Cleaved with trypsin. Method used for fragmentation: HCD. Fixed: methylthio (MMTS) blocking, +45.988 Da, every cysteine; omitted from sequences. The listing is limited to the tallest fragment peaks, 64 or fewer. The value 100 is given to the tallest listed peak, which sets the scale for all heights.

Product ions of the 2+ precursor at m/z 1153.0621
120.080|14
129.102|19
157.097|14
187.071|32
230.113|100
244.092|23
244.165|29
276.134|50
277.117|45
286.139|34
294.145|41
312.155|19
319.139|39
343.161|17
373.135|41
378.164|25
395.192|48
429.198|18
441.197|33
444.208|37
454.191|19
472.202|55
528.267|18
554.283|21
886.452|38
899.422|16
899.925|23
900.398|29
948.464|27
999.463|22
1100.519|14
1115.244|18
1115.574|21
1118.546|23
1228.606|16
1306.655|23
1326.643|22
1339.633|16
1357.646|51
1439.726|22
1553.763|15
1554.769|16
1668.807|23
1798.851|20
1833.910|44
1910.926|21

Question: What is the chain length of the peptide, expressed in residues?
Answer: It has 21 residues.

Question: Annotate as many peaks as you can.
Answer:
y2 +QF	294.145
y3 +T	395.192
y8	948.464
y11 +TKE	1306.655
y16	1833.910
b2 +VG	157.097
b3 +E	286.139
b4 +G	343.161
b5 +E	472.202
b9	900.398
b10 +V	999.463
b11 +T	1100.519
b12 +K	1228.606
b13 +E	1357.646
b15 +PV	1553.763
b16 +D	1668.807
b17++ +E	899.422
b18 +I	1910.926
y2-H2O	276.134
y2-NH3	277.117
y3-NH3	378.164
b5-H2O	454.191
b13-H2O	1339.633
a2	129.102
a5	444.208
int(GE)	187.071
int(TQ)	230.113
int(GEG)	244.092
int(PVD)	312.155
int(GEGE)	373.135
int(EPTT)	429.198
int(EPVD)	441.197
int(PTTEV)	528.267
int(PVDEI)	554.283
F immonium	120.080
b17++ 13C	899.925
b15 13C	1554.769

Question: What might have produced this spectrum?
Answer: VGEGEPTTEVTKEPVDEITQF
P(correct): 0.99